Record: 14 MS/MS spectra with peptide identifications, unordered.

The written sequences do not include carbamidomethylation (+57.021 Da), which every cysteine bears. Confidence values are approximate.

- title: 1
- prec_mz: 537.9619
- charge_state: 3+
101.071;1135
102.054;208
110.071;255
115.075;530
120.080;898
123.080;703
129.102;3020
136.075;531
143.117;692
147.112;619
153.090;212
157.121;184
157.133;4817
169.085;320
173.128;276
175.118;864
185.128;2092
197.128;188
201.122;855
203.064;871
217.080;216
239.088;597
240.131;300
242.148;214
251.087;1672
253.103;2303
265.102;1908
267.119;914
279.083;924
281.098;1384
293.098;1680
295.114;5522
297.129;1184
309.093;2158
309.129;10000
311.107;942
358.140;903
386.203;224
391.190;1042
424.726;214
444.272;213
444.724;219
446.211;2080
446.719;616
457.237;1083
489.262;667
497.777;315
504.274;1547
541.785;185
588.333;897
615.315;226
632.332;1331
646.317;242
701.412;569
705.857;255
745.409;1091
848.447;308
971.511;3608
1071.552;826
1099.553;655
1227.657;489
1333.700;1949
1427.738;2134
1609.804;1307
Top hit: ALAEKQPELQISER - very strong, 99%
From protein: Deoxynucleoside triphosphate triphosphohydrolase SAMHD1 (Samhd1, Q60710) | Location: 213-226 | Residues the ladder does not order: A1-L2, A3-E4, P7-E8, S12-E13
Peak identities: 101.071 imm(Q), 102.054 imm(E), 157.133 a2+, 175.118 y1+, 185.128 b2+, 386.203 internal EKQ, 391.190 y3+, 457.237 internal AEKQ, 504.274 y4+, 632.332 y5+, 705.857 y12-NH3++, 745.409 y6+, 971.511 y8+, 1099.553 y9+, 1227.657 y10+, 1427.738 y12+

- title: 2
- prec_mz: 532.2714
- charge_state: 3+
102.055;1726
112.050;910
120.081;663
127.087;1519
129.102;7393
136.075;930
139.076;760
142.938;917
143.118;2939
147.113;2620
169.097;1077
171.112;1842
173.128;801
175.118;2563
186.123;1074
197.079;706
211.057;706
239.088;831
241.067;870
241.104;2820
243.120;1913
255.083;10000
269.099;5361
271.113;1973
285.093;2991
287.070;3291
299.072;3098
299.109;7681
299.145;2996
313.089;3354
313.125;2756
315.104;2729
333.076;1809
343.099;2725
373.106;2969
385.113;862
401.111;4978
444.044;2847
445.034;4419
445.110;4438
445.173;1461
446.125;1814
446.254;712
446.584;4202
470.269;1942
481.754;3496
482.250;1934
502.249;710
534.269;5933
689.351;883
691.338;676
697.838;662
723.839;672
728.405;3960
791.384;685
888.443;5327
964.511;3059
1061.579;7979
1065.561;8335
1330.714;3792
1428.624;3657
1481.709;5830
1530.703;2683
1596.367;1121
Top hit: ISKTLNM(ox)TTSPEEK - strong, 90%
Residues the ladder does not order: K3-M7, T8-S10, P11-E13
Peak identities: 102.055 imm(E), 129.102 y1-H2O+, 147.113 y1+, 173.128 a2+, 502.249 y4+, 697.838 y12++, 791.384 y7+, 888.443 b8-NH3+, 1481.709 y13+

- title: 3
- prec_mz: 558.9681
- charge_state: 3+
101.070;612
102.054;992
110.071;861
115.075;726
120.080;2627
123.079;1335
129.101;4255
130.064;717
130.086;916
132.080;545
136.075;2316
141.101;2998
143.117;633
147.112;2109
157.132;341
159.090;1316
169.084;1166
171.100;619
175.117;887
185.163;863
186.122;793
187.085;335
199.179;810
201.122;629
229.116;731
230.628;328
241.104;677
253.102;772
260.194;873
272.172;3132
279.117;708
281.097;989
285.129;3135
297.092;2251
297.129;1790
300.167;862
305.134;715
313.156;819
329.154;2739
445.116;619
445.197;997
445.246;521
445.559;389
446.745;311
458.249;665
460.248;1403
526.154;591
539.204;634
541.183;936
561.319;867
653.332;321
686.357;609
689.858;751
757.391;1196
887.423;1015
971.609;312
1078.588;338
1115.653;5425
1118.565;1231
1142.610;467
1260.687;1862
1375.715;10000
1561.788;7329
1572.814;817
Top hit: LWDCETGKQLALLK - strong, 90%
Residues the ladder does not order: C4-E5, T6-L12
Peak identities: 101.070 imm(Q), 102.054 imm(E), 129.101 y1-H2O+, 130.086 y1-NH3+, 147.112 y1+, 159.090 imm(W), 260.194 y2+, 272.172 a2+, 300.167 b2+, 971.609 y9+, 1260.687 y11+, 1375.715 y12+, 1561.788 y13+

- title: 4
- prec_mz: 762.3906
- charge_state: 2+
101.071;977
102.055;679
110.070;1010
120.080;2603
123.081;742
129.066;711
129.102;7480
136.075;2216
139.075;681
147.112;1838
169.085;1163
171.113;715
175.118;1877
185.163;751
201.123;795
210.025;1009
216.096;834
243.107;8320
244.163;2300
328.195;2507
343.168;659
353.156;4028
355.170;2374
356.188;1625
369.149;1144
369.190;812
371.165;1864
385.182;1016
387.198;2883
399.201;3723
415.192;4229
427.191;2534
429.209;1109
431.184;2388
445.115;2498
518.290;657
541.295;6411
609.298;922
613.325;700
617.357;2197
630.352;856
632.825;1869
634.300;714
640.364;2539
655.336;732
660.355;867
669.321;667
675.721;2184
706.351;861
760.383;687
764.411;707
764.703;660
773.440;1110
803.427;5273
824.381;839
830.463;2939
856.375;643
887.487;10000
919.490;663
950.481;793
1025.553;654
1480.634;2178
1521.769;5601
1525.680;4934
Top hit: KAQADVM(ox)VFLEEK - strong, 90%
From protein: Tripartite motif-containing protein 16 (Trim16, Q99PP9) | Location: 220-232 | Residues the ladder does not order: K1-Q3, A4-V6, V8-E12
Peak identities: 101.071 imm(Q), 102.055 imm(E), 120.080 imm(F), 129.102 y1-H2O+, 147.112 y1+, 328.195 b3+, 613.325 b6+, 764.411 y6+

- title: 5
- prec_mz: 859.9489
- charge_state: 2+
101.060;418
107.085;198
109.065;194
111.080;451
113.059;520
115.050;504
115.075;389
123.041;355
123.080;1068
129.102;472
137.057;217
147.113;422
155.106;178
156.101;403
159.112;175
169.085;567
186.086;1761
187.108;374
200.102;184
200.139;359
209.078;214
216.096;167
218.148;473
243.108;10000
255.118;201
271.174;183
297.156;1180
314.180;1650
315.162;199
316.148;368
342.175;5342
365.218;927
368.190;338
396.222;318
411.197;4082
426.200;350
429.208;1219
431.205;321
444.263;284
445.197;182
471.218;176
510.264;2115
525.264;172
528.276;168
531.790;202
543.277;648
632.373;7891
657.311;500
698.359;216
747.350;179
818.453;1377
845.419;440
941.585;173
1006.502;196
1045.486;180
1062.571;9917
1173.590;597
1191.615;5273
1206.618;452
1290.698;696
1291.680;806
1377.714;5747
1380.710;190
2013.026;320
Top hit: QGGITAEVMMGILRDK - strong, 90%
From protein: Secernin-2 (SCRN2, Q96FV2) | Location: 257-272 | Residues the ladder does not order: Q1-G2, I4-A6, V8-D15
Peak identities: 115.050 internal GG, 129.102 y1-H2O+, 147.113 y1+, 186.086 b2+, 243.108 b3+, 510.264 b6-H2O+, 528.276 b6+, 531.790 y9++, 657.311 b7+, 1062.571 y9+, 1191.615 y10+

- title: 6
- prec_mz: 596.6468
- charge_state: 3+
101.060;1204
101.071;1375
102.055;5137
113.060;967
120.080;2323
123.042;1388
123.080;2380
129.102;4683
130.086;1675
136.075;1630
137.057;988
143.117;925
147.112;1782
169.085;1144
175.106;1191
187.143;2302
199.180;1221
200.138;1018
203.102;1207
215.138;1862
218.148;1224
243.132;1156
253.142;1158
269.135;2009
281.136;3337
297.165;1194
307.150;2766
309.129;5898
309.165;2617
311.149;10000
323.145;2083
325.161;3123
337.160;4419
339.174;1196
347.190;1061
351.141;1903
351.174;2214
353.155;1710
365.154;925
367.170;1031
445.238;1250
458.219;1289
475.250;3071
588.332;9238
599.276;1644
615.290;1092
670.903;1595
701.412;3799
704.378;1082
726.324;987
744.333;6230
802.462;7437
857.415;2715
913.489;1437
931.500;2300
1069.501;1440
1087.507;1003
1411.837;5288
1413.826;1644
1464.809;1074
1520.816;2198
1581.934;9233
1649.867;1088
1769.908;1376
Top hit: DEKIEELETLLQEAK - very strong, 99%
From protein: Kinesin-like protein KIF20A (Kif20a, P97329) | Location: 644-658 | Residues the ladder does not order: D1-E5
Peak identities: 101.071 imm(Q), 102.055 imm(E), 129.102 y1-H2O+, 130.086 y1-NH3+, 147.112 y1+, 200.138 y2-H2O+, 218.148 y2+, 347.190 y3+, 458.219 y4-NH3+, 475.250 y4+, 588.332 y5+, 615.290 b5+, 701.412 y6+, 726.324 b6-H2O+, 744.333 b6+, 802.462 y7+, 857.415 b7+, 913.489 y8-H2O+, 931.500 y8+, 1069.501 b9-H2O+, 1087.507 b9+

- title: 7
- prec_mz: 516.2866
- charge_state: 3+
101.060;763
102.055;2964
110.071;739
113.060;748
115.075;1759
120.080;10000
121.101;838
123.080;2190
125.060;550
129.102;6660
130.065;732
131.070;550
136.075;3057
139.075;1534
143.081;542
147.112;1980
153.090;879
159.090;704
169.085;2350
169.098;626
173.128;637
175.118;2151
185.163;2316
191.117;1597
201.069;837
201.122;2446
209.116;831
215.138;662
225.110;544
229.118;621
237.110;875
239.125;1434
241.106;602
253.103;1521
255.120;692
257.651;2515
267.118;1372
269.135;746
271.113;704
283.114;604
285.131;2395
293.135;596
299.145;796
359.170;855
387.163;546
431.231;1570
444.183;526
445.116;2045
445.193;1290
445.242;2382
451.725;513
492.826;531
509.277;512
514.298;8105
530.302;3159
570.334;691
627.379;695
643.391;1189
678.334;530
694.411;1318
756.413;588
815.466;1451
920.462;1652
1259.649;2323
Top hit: YKIDASLEIPLER - strong, 90%
From protein: Integrator complex subunit 13 (IntS13, Q8QZV7) | Location: 435-447 | Residues the ladder does not order: Y1-S6, P10-E12
Peak identities: 102.055 imm(E), 136.075 imm(Y), 175.118 y1+, 257.651 y4++, 451.725 b8-H2O++, 514.298 y4+, 627.379 y5+, 678.334 b6+, 756.413 y6+, 920.462 b8+

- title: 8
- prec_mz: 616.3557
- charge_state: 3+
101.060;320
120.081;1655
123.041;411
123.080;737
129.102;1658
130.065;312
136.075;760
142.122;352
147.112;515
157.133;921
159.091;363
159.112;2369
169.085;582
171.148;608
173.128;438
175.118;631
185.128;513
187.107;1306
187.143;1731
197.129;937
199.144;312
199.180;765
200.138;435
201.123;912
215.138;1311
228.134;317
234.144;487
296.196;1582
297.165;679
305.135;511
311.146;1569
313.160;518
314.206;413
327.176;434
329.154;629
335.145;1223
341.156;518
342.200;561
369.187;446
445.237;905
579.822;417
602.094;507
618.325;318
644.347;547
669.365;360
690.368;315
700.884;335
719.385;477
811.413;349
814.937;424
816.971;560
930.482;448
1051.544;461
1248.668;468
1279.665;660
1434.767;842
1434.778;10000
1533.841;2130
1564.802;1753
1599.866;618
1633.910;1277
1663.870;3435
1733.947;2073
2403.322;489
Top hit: ITVVPSAKDFIDLTLSK - strong, 90%
Residues the ladder does not order: S6-L15
Peak identities: 120.081 imm(F), 129.102 y1-H2O+, 147.112 y1+, 187.143 a2+, 197.129 b2-H2O+, 215.138 b2+, 234.144 y2+, 296.196 b3-H2O+, 314.206 b3+, 342.200 internal IDL, 669.365 y12++, 1434.778 y13+, 1533.841 y14+, 1733.947 y16+

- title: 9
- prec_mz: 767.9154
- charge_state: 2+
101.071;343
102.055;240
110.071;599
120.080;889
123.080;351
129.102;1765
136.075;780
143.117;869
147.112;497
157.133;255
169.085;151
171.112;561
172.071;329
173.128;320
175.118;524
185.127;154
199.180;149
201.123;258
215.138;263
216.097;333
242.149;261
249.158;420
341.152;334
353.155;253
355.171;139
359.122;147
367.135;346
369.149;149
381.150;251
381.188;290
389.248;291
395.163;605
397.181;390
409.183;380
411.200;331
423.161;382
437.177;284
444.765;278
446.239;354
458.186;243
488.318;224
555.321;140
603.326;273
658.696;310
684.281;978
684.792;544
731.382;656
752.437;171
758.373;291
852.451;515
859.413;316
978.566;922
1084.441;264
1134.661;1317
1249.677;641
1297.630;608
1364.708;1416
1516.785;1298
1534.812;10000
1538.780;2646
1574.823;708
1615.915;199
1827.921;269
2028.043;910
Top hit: AVDDGVNTFKVLTR - very strong, 99%
Residues the ladder does not order: A1-V2, N7-K10, L12-T13
Peak identities: 120.080 imm(F), 143.117 a2+, 171.112 b2+, 175.118 y1+, 389.248 y3+, 458.186 b5+, 488.318 y4+, 978.566 y8+, 1134.661 y10+, 1249.677 y11+, 1364.708 y12+, 1534.812 precursor+

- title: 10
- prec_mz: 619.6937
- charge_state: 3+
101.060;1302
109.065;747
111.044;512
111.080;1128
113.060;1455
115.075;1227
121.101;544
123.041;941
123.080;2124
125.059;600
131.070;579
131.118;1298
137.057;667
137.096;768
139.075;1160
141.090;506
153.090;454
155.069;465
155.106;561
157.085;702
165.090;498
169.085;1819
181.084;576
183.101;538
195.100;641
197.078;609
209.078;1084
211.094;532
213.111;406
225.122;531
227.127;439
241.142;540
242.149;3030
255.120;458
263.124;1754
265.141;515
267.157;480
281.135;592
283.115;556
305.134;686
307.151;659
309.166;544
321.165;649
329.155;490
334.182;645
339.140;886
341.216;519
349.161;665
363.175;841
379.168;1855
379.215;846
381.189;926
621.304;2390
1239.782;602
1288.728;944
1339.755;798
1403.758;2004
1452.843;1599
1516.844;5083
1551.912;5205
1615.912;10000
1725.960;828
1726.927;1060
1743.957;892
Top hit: IQVIDISM(ox)ILAEAIRR - strong, 90%
Residues the ladder does not order: I6-R16
Peak identities: 225.122 b2-NH3+, 242.149 b2+, 341.216 b3+, 1288.728 y11+, 1339.755 y12-CH4SO+, 1403.758 y12+, 1452.843 y13-CH4SO+, 1516.844 y13+, 1551.912 y14-CH4SO+, 1615.912 y14+, 1725.960 y15-H2O+, 1726.927 y15-NH3+, 1743.957 y15+

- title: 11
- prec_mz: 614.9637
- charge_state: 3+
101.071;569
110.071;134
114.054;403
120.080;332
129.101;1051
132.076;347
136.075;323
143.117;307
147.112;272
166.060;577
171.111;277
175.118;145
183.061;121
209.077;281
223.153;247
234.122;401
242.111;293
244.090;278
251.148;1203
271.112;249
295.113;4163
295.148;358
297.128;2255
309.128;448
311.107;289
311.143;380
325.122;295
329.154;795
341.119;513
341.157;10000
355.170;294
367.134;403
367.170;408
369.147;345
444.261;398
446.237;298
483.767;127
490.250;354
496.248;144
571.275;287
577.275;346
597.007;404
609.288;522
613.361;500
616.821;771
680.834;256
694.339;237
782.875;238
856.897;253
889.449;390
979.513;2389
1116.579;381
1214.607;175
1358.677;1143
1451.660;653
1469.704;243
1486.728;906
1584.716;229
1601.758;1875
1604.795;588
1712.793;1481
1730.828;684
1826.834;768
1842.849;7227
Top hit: (ac)-AQDQGEKENPMRELR - strong, 90%
From protein: Large ribosomal subunit protein uL5 (RPL11, P62913) | Location: 2-16 | Residues the ladder does not order: G5-L14
Peak identities: 101.071 imm(Q), 114.054 b1+, 175.118 y1+, 242.111 b2+, 496.248 y12+++, 577.275 y14+++, 609.288 precursor-NH3+++, 856.897 y14-NH3++, 1358.677 y11+, 1469.704 y12-NH3+, 1486.728 y12+, 1601.758 y13+, 1712.793 y14-NH3+

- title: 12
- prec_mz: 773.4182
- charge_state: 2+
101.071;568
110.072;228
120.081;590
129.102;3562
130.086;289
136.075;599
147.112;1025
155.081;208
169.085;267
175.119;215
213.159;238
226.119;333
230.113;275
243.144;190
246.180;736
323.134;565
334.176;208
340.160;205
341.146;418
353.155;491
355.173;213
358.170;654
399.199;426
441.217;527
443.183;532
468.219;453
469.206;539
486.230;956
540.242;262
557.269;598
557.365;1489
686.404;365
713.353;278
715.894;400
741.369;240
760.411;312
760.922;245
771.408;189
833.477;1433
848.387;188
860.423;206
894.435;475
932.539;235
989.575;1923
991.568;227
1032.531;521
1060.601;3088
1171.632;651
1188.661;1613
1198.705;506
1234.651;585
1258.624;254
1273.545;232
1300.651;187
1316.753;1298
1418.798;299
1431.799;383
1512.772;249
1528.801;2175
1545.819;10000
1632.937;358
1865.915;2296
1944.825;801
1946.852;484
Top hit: DNKQAGVFEPTIVK - very strong, 99%
Residues the ladder does not order: P10-I12
Peak identities: 101.071 imm(Q), 120.081 imm(F), 129.102 y1-H2O+, 130.086 y1-NH3+, 147.112 y1+, 246.180 y2+, 340.160 b3-H2O+, 341.146 b3-NH3+, 358.170 b3+, 468.219 b4-H2O+, 469.206 b4-NH3+, 486.230 b4+, 540.242 b5-NH3+, 557.269 b5+, 557.365 y5+, 686.404 y6+, 713.353 b7+, 715.894 y13++, 833.477 y7+, 860.423 b8+, 932.539 y8+, 989.575 y9+, 1060.601 y10+, 1171.632 y11-NH3+, 1188.661 y11+, 1300.651 b12+, 1316.753 y12+, 1545.819 precursor+

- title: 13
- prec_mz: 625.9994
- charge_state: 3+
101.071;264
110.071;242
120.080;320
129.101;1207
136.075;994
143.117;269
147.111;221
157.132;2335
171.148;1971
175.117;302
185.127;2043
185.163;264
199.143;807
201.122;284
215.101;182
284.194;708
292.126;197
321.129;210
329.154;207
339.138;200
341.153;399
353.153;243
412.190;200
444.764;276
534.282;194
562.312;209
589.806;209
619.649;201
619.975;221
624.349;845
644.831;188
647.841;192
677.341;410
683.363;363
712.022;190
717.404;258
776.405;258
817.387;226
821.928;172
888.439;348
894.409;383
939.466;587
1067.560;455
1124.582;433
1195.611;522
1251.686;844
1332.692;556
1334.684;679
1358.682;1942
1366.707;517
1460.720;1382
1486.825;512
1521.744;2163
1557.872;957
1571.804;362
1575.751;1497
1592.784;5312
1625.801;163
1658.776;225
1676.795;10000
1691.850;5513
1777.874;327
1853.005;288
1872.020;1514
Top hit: ALVAYYQKYVDEASKK - very strong, 99%
Residues the ladder does not order: A1-L2, E12-K15
Peak identities: 101.071 imm(Q), 129.101 y1-H2O+, 136.075 imm(Y), 147.111 y1+, 157.132 a2+, 185.127 b2+, 215.101 internal VD, 284.194 b3+, 292.126 internal YQ, 534.282 y9++, 562.312 y5+, 589.806 y10-NH3++, 677.341 y6+, 776.405 y7+, 939.466 y8+, 1067.560 y9+, 1195.611 y10+, 1358.682 y11+, 1521.744 y12+, 1575.751 y13-NH3+, 1592.784 y13+, 1691.850 y14+

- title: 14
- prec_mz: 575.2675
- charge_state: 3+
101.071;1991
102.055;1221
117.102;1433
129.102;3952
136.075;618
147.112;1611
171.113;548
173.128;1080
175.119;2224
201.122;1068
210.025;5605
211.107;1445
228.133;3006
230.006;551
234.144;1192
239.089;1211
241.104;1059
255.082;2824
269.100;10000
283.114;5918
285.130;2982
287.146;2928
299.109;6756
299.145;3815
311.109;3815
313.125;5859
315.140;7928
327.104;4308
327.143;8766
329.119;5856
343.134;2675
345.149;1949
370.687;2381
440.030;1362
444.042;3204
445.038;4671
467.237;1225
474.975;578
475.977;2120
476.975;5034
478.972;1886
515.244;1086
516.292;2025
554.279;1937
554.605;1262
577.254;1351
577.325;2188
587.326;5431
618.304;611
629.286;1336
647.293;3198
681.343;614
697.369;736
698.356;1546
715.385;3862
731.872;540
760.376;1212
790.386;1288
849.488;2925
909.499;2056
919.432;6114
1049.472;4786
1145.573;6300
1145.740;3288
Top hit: M(ox)QSLWEKVCENQR - strong, 90%
From protein: Tripartite motif-containing protein 49D (TRIM49D1, C9J1S8) | Location: 144-156 | Residues the ladder does not order: M1-S3, L4-E6, V8-Q12
Peak identities: 101.071 imm(Q), 102.055 imm(E), 175.119 y1+, 467.237 y7++, 681.343 y10++, 919.432 b7+

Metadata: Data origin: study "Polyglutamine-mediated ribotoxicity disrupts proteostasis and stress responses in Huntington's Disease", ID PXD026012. The study's record names Homo sapiens and Mus musculus. Proteins were proteolysed with trypsin. Fragment peaks have been charge-reduced to 1+ wherever their charge could be determined.